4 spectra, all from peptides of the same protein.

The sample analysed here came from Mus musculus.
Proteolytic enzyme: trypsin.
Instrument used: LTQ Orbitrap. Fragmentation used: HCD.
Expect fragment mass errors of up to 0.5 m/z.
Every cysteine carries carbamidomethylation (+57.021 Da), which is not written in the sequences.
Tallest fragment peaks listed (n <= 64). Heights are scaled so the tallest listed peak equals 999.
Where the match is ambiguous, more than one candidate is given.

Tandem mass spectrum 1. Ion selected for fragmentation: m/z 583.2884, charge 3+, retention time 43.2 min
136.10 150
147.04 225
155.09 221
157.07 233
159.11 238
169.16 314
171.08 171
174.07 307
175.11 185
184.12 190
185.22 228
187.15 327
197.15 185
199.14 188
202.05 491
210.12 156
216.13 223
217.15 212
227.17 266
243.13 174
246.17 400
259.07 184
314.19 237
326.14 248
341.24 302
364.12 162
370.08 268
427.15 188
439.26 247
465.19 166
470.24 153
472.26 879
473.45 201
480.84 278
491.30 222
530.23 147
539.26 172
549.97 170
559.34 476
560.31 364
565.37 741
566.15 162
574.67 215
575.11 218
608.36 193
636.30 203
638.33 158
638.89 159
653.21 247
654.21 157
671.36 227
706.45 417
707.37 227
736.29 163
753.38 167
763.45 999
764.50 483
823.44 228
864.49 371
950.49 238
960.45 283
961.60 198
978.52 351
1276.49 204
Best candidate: NSGPVSEVNTGFSPEVK - firm, 99%
Interpreted peaks:
ion	m/z
y1	147.04
y2	246.17
y4	472.26
y5	559.34
y6	706.45
y7	763.45
y8	864.49
y9	978.52
y10(2+)	539.26
b2	202.05
b3	259.07
b7	671.36
y9-H2O(2+)	480.84
b2-H2O	184.12
b8-NH3	753.38
a2	174.07
y4 M+1	473.45
y6 M+1	707.37
y7 M+1	764.50

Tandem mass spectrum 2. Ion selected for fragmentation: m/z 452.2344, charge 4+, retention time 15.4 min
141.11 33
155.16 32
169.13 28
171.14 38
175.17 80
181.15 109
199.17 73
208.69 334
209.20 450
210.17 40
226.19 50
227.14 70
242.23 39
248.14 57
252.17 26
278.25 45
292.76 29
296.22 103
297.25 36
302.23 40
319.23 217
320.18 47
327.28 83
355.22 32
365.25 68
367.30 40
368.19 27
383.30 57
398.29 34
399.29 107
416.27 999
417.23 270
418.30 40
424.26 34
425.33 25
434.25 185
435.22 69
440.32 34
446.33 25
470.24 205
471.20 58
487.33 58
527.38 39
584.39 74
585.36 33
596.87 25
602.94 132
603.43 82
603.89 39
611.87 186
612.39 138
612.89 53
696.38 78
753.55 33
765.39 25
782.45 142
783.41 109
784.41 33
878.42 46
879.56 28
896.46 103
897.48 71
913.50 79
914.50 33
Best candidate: HASSSPESLKPTPAPGSR - firm, 99%
Interpreted peaks:
ion	m/z
y1	175.17
y3	319.23
y4	416.27
y4(2+)	208.69
y5	487.33
y6	584.39
y8	782.45
b2	209.20
b3	296.22
b4	383.30
b5	470.24
b7	696.38
b9	896.46
y3-NH3	302.23
y4-H2O	398.29
y4-NH3	399.29
b9-H2O	878.42
b12-H2O(2+)	602.94
a2	181.15
y4 M+1	417.23
b5 M+1	471.20
y6 M+1	585.36
b9-H2O M+1	879.56
b9 M+1	897.48

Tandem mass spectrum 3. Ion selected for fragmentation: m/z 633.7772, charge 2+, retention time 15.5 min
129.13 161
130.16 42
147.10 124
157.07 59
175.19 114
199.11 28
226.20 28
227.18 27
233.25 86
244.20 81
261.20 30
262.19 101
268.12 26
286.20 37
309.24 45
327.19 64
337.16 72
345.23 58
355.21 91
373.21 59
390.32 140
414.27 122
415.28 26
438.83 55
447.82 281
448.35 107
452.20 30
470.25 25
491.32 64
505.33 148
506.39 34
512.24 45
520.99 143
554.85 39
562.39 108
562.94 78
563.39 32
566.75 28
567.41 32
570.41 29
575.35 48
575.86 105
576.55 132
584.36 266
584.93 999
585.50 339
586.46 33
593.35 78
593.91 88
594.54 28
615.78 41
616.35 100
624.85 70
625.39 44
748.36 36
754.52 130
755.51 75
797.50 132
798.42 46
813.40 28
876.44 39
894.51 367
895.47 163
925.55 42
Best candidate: (pyro)-QSSSPYEDKDK - firm, 99%
Interpreted peaks:
ion	m/z
y1	147.10
y2	262.19
y3	390.32
y4	505.33
y6	797.50
y7	894.51
y7(2+)	447.82
y8(2+)	491.32
b2	199.11
b3	286.20
b4	373.21
b5	470.25
y1-H2O	129.13
y2-H2O	244.20
y7-H2O	876.44
b3-H2O	268.12
b4-H2O	355.21
b5-H2O	452.20
a4	345.23
y5-H2O or b6-NH3	616.35
precursor-H2O(2+)	624.85
y4 M+1	506.39
y6 M+1	798.42
y7 M+1	895.47

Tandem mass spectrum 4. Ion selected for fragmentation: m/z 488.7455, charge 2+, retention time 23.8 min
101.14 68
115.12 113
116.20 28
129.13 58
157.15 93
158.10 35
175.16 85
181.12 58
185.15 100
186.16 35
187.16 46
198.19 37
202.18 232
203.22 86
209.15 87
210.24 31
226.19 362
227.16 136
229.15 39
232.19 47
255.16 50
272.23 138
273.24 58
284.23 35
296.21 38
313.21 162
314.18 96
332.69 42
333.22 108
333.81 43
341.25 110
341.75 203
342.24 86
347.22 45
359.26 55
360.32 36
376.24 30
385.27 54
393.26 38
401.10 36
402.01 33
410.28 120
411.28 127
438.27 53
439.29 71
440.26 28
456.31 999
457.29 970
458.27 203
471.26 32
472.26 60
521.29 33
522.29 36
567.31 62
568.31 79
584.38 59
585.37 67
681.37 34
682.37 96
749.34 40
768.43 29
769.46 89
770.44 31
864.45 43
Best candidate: (pyro)-QPSPQPSPR - firm, 99%
Interpreted peaks:
ion	m/z
y1	175.16
y2	272.23
y3	359.26
y4	456.31
y5	584.38
y6	681.37
y7	768.43
b2	209.15
b3	296.21
b4	393.26
b5	521.29
y1-H2O	157.15
y2-NH3	255.16
y4-H2O	438.27
y4-NH3	439.29
y5-NH3	567.31
b4-NH3	376.24
a2	181.12
y3-H2O or y6(2+)	341.25
y4-NH3 M+1	440.26

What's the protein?
Serine/arginine repetitive matrix protein 2 (Srrm2, Q8BTI8).